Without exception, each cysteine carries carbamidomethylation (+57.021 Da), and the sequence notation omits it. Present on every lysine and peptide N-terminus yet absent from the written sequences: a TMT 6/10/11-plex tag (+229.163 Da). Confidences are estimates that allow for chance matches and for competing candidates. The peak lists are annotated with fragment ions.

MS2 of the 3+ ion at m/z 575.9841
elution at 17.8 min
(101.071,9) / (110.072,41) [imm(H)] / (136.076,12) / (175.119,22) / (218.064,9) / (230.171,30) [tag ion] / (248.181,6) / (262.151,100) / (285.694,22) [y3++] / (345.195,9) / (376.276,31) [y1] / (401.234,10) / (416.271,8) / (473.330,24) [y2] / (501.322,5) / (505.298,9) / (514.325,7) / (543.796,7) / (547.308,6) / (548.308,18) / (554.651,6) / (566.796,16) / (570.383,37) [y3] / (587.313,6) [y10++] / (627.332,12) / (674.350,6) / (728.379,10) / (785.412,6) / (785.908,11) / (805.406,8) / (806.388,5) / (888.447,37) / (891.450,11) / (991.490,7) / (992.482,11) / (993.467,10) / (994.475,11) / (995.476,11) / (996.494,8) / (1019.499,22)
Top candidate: HWSSSSASPPPK
Reliability: 0.90
Mods: only the fixed ones
Monoisotopic mass: 1724.9252 Da
Backbone bonds with an ion: 4 of 11
Protein match: Serine/arginine repetitive matrix 3 (Srrm3, D3ZQH1)
Residues: 158-169
Measured neutral mass: 1724.930 Da

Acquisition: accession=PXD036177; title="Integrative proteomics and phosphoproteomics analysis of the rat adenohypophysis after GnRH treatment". The sample originates from Rattus norvegicus. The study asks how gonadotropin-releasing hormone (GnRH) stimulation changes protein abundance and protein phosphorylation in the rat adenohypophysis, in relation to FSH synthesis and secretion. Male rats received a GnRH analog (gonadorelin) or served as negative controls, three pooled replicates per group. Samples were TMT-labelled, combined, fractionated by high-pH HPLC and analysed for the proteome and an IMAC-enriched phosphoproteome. Recorded for this sample: material: adenohypophysis; multiplexed conditions: negative control and GnRH (gonadorelin) treated. Protein cleavage by trypsin. Acquired on Q Exactive HF with HCD.